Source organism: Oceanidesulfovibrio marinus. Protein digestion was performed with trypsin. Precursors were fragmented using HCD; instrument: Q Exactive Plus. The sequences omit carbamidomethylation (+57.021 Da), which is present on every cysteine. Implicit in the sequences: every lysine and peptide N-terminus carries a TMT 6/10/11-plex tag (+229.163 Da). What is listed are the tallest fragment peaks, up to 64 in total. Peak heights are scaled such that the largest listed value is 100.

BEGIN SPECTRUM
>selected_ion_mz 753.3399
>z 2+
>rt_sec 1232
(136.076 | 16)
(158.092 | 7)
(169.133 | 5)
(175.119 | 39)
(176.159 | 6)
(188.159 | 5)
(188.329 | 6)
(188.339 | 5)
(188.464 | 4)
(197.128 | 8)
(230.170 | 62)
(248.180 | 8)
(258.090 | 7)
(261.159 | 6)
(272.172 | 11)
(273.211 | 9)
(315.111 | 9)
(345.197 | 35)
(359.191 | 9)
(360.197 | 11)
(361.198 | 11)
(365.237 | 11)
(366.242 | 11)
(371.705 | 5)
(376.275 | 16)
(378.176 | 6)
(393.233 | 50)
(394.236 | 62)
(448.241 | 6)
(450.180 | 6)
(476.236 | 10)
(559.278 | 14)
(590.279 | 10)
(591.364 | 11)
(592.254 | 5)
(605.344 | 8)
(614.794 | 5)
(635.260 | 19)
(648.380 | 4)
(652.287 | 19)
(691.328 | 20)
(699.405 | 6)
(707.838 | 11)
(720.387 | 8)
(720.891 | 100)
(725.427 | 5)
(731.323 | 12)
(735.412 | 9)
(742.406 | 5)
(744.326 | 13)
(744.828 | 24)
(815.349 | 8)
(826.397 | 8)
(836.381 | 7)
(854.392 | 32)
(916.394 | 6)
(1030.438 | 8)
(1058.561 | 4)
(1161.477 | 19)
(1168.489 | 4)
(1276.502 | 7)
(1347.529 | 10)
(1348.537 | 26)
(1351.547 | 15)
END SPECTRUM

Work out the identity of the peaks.
175.119 [y1]; 652.287 [y5]; 815.349 [y6]; 916.394 [y7]; 1030.438 [y8]; 1161.477 [y9]; 345.197 [b1]; 476.236 [b2]; 590.279 [b3]; 691.328 [b4]; 854.392 [b5]; 1168.489 [b8]; 158.092 [y1-NH3]; 378.176 [y3-NH3]; 635.260 [y5-NH3]; 836.381 [b5-H2O]; 448.241 [a2]; 826.397 [a5]; 744.326 [precursor-H2O++]; 744.828 [precursor-NH3++]; 315.111 [internal-PCG]; 136.076 [imm(Y)]; 230.170 [tag ion]

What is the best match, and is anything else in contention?
DMNTYPCGYR
How sure: 0.99
Alternatives: none in contention

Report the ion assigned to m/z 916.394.
The signal at m/z 916.394 is annotated y7: the last 7 residues (TYPCGYR), charge 1+.

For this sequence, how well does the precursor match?
Referenced to the computed m/z of 753.3394, the error is +0.7 ppm.